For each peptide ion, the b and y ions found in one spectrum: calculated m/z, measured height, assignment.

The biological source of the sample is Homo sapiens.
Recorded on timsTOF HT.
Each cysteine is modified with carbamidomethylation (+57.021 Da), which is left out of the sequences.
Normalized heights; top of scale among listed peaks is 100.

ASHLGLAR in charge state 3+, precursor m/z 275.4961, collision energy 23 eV
246.156 30 y2
290.166 15 b6²⁺
296.135 19 b3
333.706 21 y6²⁺
359.240 39 y3
377.222 21 y7²⁺
409.219 17 b4
416.262 80 y4
466.241 17 b5
529.346 100 y5
579.325 14 b6
666.405 17 y6

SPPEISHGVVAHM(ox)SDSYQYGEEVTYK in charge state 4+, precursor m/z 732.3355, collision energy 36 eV
310.176 54 y2
374.685 17 b7²⁺
384.692 52 y6²⁺
411.224 30 y3
494.735 64 y8²⁺
502.264 23 b10²⁺
510.292 27 y4
524.271 29 b5
558.764 18 y9²⁺
611.304 36 b6
639.335 64 y5
679.830 31 b13²⁺
723.346 27 b14²⁺
748.362 27 b7
768.377 30 y6
780.859 38 b15²⁺
824.375 52 b16²⁺
825.399 100 y7
904.452 16 b9
905.907 42 b17²⁺
969.936 18 b18²⁺
988.462 88 y8
1003.521 36 b10
1051.468 27 b19²⁺
1074.558 27 b11
1079.979 25 b20²⁺
1116.521 13 y9
1144.500 21 b21²⁺
1158.516 19 y20²⁺
1211.617 21 b12
1366.616 25 y11

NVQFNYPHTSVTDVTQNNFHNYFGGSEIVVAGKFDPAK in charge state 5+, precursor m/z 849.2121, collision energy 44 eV
218.150 63 y2
315.203 87 y3
342.177 53 b3
417.229 30 y8²⁺
430.230 23 y4
516.298 33 y10²⁺
551.259 89 b9²⁺
577.298 46 y5
603.289 44 b5
637.361 44 y12²⁺
644.309 47 b11²⁺
705.393 42 y6
737.899 49 y15²⁺
762.414 32 y7
833.452 100 y8
892.965 46 y17²⁺
932.520 59 y9
1031.588 62 y10
1104.011 30 b19²⁺
1144.672 39 y11
1206.093 31 y22²⁺
1273.715 22 y12
1320.646 25 y24²⁺

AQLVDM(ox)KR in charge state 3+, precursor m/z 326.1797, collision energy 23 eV
283.142 100 y4²⁺
450.249 84 y3
565.276 45 y4
664.345 58 y5
777.429 75 y6